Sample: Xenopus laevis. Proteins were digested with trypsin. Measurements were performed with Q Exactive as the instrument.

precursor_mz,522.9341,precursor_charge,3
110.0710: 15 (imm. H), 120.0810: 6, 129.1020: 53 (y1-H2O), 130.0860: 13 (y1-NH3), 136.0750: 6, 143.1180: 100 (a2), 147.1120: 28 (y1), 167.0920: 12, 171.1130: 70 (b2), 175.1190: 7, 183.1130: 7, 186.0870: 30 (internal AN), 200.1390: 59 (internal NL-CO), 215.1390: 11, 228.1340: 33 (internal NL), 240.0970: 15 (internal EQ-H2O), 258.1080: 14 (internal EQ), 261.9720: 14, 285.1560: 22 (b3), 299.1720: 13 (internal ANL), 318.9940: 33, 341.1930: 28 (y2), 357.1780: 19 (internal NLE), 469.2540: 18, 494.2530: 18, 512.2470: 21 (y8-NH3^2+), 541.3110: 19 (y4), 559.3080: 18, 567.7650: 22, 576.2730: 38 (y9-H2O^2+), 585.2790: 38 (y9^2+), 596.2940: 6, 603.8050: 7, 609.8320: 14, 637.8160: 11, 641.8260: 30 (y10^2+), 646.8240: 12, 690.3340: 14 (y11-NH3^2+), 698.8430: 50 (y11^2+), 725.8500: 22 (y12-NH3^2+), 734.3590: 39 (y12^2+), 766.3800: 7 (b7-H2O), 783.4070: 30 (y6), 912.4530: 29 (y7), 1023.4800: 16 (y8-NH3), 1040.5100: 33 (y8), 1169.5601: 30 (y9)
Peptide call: VANLEQENQSLH[Carbamidomethyl]K, probability 0.90
Elemental formula: C65H107N21O24 | Bonds covered: 10 of 12 | Stretches of unproven order: N8-Q9, S10-L11